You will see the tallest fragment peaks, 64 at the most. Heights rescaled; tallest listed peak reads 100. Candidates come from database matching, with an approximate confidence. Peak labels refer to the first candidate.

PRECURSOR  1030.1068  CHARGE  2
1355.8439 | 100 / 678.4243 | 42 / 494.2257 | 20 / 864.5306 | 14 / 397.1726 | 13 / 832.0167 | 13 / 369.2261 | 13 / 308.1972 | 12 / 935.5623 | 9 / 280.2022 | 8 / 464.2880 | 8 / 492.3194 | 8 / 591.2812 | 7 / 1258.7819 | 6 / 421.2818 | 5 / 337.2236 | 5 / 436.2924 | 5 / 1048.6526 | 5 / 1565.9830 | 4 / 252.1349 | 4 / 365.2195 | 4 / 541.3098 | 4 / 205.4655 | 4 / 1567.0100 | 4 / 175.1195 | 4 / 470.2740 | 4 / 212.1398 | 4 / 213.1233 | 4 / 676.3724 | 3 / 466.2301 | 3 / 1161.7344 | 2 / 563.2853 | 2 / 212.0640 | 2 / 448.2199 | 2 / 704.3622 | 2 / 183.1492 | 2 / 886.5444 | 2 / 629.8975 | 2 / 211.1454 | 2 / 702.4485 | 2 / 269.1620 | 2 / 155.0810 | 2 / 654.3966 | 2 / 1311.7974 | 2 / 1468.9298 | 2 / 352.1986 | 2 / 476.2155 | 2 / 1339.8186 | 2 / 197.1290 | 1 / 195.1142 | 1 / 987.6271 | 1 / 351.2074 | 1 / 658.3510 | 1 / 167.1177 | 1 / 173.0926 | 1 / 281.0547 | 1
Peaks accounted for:
m/z 1355.8439: y13+
m/z 678.4243: y13++
m/z 494.2257: b5+
m/z 864.5306: y8+
m/z 397.1726: b4+
m/z 832.0167: y16++
m/z 369.2261: y3+
m/z 308.1972: int(PPL)
m/z 935.5623: y9+
m/z 492.3194: int(PPLLA)
m/z 591.2812: b6+
m/z 1258.7819: y12+
m/z 421.2818: int(LPPL)
m/z 1048.6526: y10+
m/z 1565.9830: y15+
m/z 252.1349: int(GPP)
m/z 365.2195: int(GPPL)
m/z 541.3098: y5+
m/z 175.1195: y1+
m/z 470.2740: y4+
m/z 676.3724: a7+
m/z 466.2301: a5+
m/z 1161.7344: y11+
m/z 563.2853: a6+
m/z 704.3622: b7+
m/z 183.1492: int(PL-CO)
m/z 629.8975: y12++
m/z 211.1454: int(PL)
m/z 155.0810: int(GP)
m/z 654.3966: y6+
m/z 1468.9298: y14+
m/z 352.1986: y3-NH3+
m/z 476.2155: b5-H2O+
m/z 195.1142: int(PP)
m/z 167.1177: int(PP-CO)
m/z 173.0926: int(AT)
Rank 1: (pyro)-QEVGPPLPPLLAPLIATPPR - 99%
Formula: C98H159N23O25 | Calculated mass: 2058.1877 Da | Explained intensity: 85% | Bonds covered: 14 of 19 | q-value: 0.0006 | Taxon: Homo sapiens | Observed mass: 2058.199 Da

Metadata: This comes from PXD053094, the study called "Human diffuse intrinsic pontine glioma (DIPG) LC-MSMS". Sample source (organism): Homo sapiens. Sample conditions: material: anti-Flag immunoprecipitate from whole-cell lysate; extract: Flag affinity pull-down, SDS-PAGE gel bands. The digesting enzyme was trypsin. Instrument and fragmentation method: Q Exactive HF, HCD.